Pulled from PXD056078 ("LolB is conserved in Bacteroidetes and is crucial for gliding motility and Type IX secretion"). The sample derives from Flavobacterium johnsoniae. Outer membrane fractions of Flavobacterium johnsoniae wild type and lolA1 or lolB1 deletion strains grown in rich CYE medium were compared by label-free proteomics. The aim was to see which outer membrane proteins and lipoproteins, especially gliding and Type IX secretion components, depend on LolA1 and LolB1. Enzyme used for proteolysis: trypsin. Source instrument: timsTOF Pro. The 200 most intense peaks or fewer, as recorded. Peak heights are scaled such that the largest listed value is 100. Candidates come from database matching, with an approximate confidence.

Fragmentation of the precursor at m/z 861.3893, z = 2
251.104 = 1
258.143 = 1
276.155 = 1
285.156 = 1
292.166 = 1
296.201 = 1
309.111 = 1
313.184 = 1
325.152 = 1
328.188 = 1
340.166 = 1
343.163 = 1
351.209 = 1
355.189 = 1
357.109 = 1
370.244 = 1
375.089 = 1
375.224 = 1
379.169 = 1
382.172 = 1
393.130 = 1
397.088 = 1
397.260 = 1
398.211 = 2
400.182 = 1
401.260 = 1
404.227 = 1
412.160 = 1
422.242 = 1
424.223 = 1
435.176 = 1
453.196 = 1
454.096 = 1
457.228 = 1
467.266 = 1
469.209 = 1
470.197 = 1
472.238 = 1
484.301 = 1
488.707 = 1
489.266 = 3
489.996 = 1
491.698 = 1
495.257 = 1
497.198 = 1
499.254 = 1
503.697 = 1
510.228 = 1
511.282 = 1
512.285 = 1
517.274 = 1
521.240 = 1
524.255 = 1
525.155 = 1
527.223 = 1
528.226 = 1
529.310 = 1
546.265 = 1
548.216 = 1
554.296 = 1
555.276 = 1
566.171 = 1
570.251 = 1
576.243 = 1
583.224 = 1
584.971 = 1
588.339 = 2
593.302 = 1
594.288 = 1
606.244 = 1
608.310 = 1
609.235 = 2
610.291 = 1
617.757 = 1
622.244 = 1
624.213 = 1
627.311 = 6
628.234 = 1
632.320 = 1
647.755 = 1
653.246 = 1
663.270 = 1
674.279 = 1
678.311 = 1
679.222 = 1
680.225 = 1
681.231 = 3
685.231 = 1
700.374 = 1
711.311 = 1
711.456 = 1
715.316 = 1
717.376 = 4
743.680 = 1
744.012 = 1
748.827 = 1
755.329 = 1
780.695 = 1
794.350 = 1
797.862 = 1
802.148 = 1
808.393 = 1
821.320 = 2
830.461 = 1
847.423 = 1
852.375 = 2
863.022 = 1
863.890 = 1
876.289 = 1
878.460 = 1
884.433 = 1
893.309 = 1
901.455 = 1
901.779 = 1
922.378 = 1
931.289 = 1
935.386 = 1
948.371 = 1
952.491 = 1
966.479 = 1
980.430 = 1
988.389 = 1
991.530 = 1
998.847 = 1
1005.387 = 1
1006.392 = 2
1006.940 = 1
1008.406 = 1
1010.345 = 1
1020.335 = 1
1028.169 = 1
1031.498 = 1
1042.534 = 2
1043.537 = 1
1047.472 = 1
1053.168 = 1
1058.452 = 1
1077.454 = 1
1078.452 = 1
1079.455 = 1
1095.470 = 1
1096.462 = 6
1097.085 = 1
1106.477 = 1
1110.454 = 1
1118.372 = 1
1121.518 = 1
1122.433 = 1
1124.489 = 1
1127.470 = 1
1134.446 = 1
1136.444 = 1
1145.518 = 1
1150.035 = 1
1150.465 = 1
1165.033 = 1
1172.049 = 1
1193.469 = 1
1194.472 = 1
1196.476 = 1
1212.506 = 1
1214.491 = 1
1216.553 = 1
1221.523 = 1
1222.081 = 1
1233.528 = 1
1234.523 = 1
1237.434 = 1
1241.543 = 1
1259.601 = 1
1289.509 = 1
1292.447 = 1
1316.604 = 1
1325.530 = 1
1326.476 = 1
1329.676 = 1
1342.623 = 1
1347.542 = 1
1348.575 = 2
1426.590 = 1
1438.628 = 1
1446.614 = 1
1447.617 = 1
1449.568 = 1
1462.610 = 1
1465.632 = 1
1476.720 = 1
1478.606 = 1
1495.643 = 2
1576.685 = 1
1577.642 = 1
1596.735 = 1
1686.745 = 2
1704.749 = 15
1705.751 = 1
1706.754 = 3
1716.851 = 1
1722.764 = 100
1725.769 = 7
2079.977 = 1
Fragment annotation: y2-H2O = 258.14 | y2 = 276.16 | b4 = 285.16 | y3 = 375.22 | y4-NH3 = 472.24 | y4 = 489.27 | b6-NH3 = 495.26 | y5 = 588.34 | b7 = 627.31 | y6 = 717.38 | y7 = 830.46 | precursor-H2O++ = 852.38 | b10 = 1005.39 | b13 = 1347.54 | b14 = 1446.61 | b14 13C = 1447.62
Ranking:
1. GAVGINDPDIEVNVEK plus an iron(III) ion in place of three protons (+52.911 Da), site not determined [40%]
Precursor neutral mass: 1720.764 Da